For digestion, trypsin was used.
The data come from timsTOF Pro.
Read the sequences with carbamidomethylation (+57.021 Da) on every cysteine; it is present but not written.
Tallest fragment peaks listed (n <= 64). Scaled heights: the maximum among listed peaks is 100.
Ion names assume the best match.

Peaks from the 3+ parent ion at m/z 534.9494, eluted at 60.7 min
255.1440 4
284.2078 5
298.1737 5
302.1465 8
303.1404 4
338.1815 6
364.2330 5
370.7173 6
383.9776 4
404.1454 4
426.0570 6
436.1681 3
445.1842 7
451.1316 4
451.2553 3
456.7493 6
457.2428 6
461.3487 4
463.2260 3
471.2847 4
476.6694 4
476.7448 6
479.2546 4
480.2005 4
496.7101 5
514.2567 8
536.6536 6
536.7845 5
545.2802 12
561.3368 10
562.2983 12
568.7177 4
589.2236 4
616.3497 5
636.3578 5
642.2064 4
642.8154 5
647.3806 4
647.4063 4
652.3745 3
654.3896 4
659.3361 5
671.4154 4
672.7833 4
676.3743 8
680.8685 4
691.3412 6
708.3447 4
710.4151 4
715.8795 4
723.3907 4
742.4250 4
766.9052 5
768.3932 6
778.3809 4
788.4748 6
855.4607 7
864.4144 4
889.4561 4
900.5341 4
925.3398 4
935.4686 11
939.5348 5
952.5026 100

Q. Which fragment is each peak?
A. y4 514.2567 | y6^2 370.7173 | y7 855.4607 | y8 952.5026 | y9^2 545.2802 | y11^2 659.3361 | y12^2 715.8795 | y6-NH3 723.3907 | y8-NH3 935.4686 | int(ILH) 364.2330 | int(DLHP) 463.2260

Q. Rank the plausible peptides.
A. ATLDLHPDILHMAR
ID confidence: high, 99%

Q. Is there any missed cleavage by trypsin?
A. Count: 0.